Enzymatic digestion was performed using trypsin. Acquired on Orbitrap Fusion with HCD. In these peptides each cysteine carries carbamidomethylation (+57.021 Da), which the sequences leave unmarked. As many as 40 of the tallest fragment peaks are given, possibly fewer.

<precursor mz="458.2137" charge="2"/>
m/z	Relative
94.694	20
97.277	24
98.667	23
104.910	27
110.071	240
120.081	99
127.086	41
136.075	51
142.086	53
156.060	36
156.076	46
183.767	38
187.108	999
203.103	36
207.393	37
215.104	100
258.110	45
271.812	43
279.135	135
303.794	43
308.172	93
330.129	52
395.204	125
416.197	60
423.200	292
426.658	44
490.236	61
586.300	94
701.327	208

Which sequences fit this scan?
DVDGLHPY
Reliability: 0.95
Alternative assignments: none

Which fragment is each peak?
279.135 y2
416.197 y3
586.300 y5
701.327 y6
215.104 b2
330.129 b3
187.108 a2
308.172 GLH internal
423.200 DGLH internal
110.071 imm H
136.075 imm Y

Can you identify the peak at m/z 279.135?
The peak at m/z 279.135 is the ion y2, which here means the last 2 residues (PY), charge 1+.